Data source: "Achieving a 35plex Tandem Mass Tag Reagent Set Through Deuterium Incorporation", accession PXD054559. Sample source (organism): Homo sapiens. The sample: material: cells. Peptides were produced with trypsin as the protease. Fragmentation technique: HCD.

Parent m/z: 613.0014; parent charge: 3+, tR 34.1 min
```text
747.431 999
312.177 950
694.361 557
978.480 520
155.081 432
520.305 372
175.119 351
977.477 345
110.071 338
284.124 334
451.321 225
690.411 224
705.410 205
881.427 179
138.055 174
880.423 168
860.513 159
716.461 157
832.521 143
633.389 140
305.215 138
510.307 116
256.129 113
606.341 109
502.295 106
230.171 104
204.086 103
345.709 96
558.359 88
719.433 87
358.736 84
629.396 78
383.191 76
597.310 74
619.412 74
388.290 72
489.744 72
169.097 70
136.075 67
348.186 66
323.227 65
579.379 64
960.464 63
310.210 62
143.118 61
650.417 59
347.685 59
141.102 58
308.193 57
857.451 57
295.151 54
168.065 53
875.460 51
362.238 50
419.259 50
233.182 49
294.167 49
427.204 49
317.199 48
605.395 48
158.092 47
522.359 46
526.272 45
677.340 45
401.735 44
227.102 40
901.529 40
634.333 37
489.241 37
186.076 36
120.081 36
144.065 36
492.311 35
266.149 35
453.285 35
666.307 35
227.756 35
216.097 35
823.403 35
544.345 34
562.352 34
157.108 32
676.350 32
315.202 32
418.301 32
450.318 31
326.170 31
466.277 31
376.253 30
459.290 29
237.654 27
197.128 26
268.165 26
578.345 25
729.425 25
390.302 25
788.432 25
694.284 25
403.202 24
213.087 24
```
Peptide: [TMTpro]-GGTLGGIPGEPAVDHR
Match probability: 0.99
Other candidates: nothing close
PTMs: a TMTpro tag on the N-terminus | Molecular formula: C73[13C]7H130N22[15N]2O25 | Theoretical neutral mass: 1835.9815 Da | Matched intensity: 64% | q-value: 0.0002 | Protein: Protein FAM193B (FAM193B, Q96PV7) | Position in protein: 457-472 | Stretches of unproven order: none
Annotation: 747.431 is b6+; 312.177 is y2+; 694.361 is y6+; 155.081 is internal PG; 520.305 is b3+; 175.119 is y1+; 977.477 is y9+; 110.071 is immonium H; 284.124 is internal PGE; 690.411 is b5+; 881.427 is y8+ M+1; 880.423 is y8+; 860.513 is b7+; 832.521 is a7+; 633.389 is b4+; 305.215 is intact tag; 502.295 is b3-H2O+; 719.433 is a6+; 383.191 is internal PAVD; 597.310 is y5+; 169.097 is internal PA; 960.464 is y9-NH3+; 347.685 is y6++; 141.102 is internal PA-CO; 295.151 is y2-NH3+; 362.238 is b1+; 419.259 is b2+; 294.167 is y2-H2O+; 427.204 is y3+; 605.395 is a4+; 158.092 is y1-NH3+; 526.272 is y4+; 677.340 is y6-NH3+; 227.102 is internal EP; 489.241 is y9++; 492.311 is a3+; 823.403 is y7+; 157.108 is y1-H2O+; 676.350 is y6-H2O+; 268.165 is internal GIP; 729.425 is b6-H2O+; 403.202 is y7-H2O++